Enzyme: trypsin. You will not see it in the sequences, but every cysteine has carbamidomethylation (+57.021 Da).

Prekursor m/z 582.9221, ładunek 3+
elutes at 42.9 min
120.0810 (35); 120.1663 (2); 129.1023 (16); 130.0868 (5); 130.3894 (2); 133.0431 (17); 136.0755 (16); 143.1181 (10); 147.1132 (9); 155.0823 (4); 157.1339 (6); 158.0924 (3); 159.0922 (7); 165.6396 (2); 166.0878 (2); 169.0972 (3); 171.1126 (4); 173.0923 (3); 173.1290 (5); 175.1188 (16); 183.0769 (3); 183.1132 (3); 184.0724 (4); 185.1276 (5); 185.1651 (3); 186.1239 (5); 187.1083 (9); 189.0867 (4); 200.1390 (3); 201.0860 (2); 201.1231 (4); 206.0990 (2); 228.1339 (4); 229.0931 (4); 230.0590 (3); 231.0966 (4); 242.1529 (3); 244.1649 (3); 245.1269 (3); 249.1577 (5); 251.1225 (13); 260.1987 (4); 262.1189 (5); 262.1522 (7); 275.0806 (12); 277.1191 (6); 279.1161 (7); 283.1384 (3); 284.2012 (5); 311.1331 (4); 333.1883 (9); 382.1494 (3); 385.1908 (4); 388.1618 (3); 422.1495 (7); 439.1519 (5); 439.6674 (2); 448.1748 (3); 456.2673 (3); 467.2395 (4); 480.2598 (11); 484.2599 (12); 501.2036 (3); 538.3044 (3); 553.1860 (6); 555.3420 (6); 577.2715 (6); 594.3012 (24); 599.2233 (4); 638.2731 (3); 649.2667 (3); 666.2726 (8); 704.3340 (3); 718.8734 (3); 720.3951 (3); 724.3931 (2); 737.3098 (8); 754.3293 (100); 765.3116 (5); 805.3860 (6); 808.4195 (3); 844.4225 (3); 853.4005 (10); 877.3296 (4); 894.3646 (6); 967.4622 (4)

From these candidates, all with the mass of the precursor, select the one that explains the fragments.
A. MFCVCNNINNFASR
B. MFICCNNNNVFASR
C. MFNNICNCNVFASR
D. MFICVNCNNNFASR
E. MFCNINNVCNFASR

Candidate E, MFCNINNVCNFASR.

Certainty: confident
Assigned peaks: 120.0810 imm(F), 133.0431 imm(C(cam)), 158.0924 y1-NH3, 175.1188 y1, 200.1390 int NI-CO, 228.1339 int NI, 229.0931 int NN, 245.1269 y2-NH3, 251.1225 a2, 262.1189 int NF, 262.1522 y2, 275.0806 int CN, 279.1161 b2, 333.1883 y3, 422.1495 int FCN, 439.1519 b3, 480.2598 y4, 553.1860 b4, 577.2715 y5-NH3, 594.3012 y5, 666.2726 b5, 737.3098 y6-NH3, 754.3293 y6, 853.4005 y7, 877.3296 b7-NH3, 894.3646 b7